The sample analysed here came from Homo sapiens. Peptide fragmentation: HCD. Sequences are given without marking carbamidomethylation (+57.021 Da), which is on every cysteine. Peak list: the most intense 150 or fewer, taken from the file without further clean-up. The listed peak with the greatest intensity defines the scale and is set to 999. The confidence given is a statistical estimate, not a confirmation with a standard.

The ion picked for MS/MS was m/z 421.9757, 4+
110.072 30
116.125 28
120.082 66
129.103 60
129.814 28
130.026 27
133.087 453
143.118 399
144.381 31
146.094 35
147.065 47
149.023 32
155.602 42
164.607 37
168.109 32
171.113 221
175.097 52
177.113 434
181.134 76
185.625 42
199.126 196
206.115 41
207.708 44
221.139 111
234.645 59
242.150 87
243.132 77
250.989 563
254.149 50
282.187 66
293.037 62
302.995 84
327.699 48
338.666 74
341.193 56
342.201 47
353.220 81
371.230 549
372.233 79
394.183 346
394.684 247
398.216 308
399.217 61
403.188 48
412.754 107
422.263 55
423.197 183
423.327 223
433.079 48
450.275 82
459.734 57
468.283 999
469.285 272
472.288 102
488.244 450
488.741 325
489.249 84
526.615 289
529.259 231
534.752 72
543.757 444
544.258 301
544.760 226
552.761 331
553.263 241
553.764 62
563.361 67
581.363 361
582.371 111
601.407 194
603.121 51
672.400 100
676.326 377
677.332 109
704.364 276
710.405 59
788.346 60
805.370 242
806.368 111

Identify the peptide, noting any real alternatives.
KEIPIEGLEFMGHGK, probability 99%

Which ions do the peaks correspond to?
* 110.072 = H immonium
* 120.082 = F immonium
* 129.103 = y1-H2O+
* 143.118 = int(GL-CO)
* 171.113 = int(GL)
* 177.113 = b3-H2O++
* 234.645 = b4++
* 243.132 = int(EI)
* 338.666 = y6++
* 341.193 = y3+
* 353.220 = b3-H2O+
* 371.230 = b3+
* 372.233 = b3+ 13C
* 394.183 = y7-H2O++
* 394.684 = y7-H2O++ 13C
* 398.216 = y4+
* 399.217 = y4+ 13C
* 403.188 = y7++
* 450.275 = b4-H2O+
* 459.734 = y8++
* 468.283 = b4+
* 469.285 = b4+ 13C
* 488.244 = y9++
* 488.741 = y9++ 13C
* 529.259 = y5+
* 543.757 = y10-H2O++
* 544.258 = y10-H2O++ 13C
* 544.760 = y10-H2O++ 13C2
* 552.761 = y10++
* 553.263 = y10++ 13C
* 553.764 = y10++ 13C2
* 563.361 = b5-H2O+
* 581.363 = b5+
* 582.371 = b5+ 13C
* 676.326 = y6+
* 677.332 = y6+ 13C
* 710.405 = b6+
* 788.346 = y7-NH3+
* 805.370 = y7+
* 806.368 = y7+ 13C

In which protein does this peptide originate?
TP53-regulated inhibitor of apoptosis 1 (TRIAP1, O43715), residues 55 to 69.

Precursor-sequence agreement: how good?
The theoretical m/z is 421.9736, which gives an error of +4.9 ppm.

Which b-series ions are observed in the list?
b3, b4, b5 and b6.